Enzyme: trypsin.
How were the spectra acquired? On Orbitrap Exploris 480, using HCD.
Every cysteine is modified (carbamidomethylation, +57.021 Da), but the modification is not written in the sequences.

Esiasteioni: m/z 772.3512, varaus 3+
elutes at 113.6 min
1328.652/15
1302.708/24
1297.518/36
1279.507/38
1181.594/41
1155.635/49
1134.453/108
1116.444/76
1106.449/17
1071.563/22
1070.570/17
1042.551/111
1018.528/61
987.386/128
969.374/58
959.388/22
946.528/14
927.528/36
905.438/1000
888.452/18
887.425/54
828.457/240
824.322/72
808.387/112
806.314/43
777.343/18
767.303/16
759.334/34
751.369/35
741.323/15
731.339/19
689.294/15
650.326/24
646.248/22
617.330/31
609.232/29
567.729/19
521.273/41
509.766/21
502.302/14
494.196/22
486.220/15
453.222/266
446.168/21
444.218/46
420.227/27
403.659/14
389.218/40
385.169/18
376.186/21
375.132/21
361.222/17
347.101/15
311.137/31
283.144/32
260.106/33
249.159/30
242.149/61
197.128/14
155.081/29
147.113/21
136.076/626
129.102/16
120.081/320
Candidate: VCDAYGTGYFYIPGTETCLK - near certain
Assigned peaks: 905.438: y8; 136.076: imm Y; 120.081: imm F; 453.222: y8²⁺; 987.386: b9; 808.387: y7; 1134.453: b10; 1116.444: b10-H2O; 824.322: b8; 1018.528: y9; 969.374: b9-H2O; 887.425: y8-H2O; 444.218: y8-H2O²⁺; 806.314: b8-H2O; 1181.594: y10; 521.273: y4; 1279.507: b11-H2O; 1297.518: b11; 751.369: y6; 260.106: b2; 283.144: internal YF-CO; 311.137: internal YF; 609.232: b5; 155.081: internal PG; 420.227: y3; 959.388: a9; 646.248: internal PGTETC; 376.186: y6²⁺; 446.168: b4; 509.766: y9²⁺; 147.113: y1; 375.132: b3; 385.169: internal PGTE; 767.303: b7; 129.102: y1-H2O; 347.101: internal CDA; 1328.652: y11; 486.220: internal PGTET
Probable second peptide in the scan: AAVFIDVPGLTTSPR, 2+, precursor 772.42. Ions: 242.149: b3; 389.218: b4; 502.302: b5; 617.330: b6; 828.457: y8; 927.528: y9; 1042.551: y10; 1155.635: y11; 1302.708: y12